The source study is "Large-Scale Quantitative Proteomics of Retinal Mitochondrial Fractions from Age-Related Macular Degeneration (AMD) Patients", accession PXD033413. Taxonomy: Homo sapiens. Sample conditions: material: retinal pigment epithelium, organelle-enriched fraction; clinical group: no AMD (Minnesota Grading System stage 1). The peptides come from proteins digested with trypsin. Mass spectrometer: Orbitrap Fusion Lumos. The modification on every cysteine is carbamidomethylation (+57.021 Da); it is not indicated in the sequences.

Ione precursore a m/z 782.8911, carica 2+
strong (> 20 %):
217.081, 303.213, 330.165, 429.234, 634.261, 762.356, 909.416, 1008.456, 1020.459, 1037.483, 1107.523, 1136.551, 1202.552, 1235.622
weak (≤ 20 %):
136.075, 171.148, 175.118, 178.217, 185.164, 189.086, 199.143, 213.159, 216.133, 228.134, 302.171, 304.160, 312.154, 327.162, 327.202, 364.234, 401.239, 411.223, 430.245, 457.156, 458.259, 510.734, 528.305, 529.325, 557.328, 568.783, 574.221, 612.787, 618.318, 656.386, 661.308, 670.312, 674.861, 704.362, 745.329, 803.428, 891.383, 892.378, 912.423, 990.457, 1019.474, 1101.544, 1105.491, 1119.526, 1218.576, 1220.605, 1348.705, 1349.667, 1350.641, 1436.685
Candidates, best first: no reliable match
Observed mass: 1563.768 Da